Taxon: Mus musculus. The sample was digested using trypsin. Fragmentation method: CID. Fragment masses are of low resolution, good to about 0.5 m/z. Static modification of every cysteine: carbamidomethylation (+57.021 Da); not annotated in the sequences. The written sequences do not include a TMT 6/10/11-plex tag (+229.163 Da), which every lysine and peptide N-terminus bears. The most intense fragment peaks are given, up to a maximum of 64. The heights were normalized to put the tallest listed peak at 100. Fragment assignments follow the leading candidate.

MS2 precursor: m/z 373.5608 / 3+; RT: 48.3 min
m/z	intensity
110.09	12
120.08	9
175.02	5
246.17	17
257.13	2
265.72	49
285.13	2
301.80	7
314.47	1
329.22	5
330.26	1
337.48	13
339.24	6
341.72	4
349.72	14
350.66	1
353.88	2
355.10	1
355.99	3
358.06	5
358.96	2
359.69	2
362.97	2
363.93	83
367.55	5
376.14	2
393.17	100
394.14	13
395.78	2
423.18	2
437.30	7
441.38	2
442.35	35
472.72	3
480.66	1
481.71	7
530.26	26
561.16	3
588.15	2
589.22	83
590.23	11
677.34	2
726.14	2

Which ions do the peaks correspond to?
y1: 175.02
y2: 246.17
y3: 393.17
y4: 530.26
y4++: 265.72
y5: 677.34
y5++: 339.24
y6++: 395.78
b1: 329.22
b2: 442.35
b3: 589.22
b4++: 363.93
b5++: 437.30
b6++: 472.72
precursor-H2O+++: 367.55
H immonium: 110.09
F immonium: 120.08
y3 isotope: 394.14
b3 isotope: 590.23

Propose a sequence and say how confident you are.
* VLFHFAR	confident